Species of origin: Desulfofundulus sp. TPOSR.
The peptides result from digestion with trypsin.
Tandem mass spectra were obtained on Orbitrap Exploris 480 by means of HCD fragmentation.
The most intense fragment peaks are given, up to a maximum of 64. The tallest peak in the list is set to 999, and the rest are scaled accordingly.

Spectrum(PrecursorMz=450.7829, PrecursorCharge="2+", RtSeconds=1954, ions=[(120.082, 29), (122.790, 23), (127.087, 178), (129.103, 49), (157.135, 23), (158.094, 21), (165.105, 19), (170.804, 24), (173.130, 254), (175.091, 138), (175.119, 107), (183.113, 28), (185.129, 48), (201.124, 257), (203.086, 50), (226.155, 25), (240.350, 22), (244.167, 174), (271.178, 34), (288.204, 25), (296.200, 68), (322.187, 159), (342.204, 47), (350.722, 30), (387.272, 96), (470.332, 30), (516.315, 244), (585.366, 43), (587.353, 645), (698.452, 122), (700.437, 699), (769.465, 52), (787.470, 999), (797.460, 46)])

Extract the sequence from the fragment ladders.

The neutral mass calculated from the precursor m/z 450.7829 and charge 2+ is 899.551 Da.

y series, read from the C-terminus, starting from water plus a proton (19.018):
y1 175.119: +156.101 = R
y2 288.204: +113.085 = L/I
y3 387.272: +99.068 = V
y4 516.315: +129.043 = E
y5 587.353: +71.038 = A
y6 700.437: +113.084 = L/I
y7 787.470: +87.033 = S
Final y -> MH+: 113.09 = L/I

The spectrum matches ISLAEVLR, whose calculated mass is 899.544 Da. Telling L from I takes more than these masses.

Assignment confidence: very strong
Labelled peaks: 787.470 = y7, 700.437 = y6, 587.353 = y5, 201.124 = b2, 173.130 = a2, 516.315 = y4, 175.119 = y1, 387.272 = y3, 296.200 = b3-H2O, 769.465 = y7-H2O, 185.129 = internal LA, 342.204 = internal EVL, 271.178 = y2-NH3, 350.722 = y6^2+, 183.113 = b2-H2O, 288.204 = y2, 157.135 = internal LA-CO, 158.094 = y1-NH3